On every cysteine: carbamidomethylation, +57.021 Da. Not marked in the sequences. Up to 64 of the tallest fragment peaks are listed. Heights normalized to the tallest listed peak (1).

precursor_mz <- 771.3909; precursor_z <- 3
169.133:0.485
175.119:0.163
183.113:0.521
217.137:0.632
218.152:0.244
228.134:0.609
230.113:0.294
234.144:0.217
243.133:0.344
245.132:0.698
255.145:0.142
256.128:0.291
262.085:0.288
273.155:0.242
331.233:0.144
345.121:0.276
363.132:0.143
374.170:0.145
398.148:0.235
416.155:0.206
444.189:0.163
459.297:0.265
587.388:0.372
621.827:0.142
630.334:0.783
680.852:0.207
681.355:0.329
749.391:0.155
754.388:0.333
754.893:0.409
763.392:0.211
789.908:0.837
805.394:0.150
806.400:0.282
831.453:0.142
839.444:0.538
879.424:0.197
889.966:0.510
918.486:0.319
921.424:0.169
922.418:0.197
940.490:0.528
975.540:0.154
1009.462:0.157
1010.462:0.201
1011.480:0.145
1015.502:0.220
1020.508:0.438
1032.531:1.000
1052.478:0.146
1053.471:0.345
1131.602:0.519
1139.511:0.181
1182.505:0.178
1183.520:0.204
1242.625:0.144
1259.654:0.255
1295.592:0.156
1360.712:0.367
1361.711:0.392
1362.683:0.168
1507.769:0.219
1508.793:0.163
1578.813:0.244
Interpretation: [+43.0058]-KTCTTVAFTQVNSEDKGALAK - high, 99%
Mods: carbamylation on the N-terminus | Elemental formula: C97H162N28O35S | Monoisotopic mass: 2311.1478 Da | Precursor mass error: +1.3 ppm | Intensity explained: 64% | Bond coverage: 16 of 20 | From protein: Large ribosomal subunit protein eL8 (RPL7A, P62424) | Taxon: Homo sapiens | Stretches of unproven order: K1-T2, E14-D15, G17-A18, A20-K21
Annotation: 218.152 is y2, 228.134 is internal QV, 230.113 is internal TQ, 255.145 is b2-H2O, 256.128 is b2-NH3, 262.085 is internal TC, 273.155 is b2, 331.233 is y3, 345.121 is internal TCT-H2O, 363.132 is internal TCT, 416.155 is b3-NH3, 459.297 is y5, 587.388 is y6, 621.827 is y12-NH3^2, 630.334 is y12^2, 680.852 is y13^2, 681.355 is y13^2 M+1, 754.388 is y14^2, 754.893 is y14^2 M+1, 789.908 is y15^2, 805.394 is b7, 831.453 is y8, 839.444 is y16^2, 889.966 is y17^2, 918.486 is y9, 940.490 is y18^2, 1015.502 is y10-NH3, 1020.508 is y19^2, 1032.531 is y10, 1131.602 is y11, 1242.625 is y12-NH3, 1259.654 is y12, 1360.712 is y13, 1361.711 is y13 M+1, 1507.769 is y14, 1578.813 is y15

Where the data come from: The sample comes from Homo sapiens. Recorded for this sample: strain: LoVo. The proteins had been digested by trypsin. The technique used to fragment the peptides was HCD.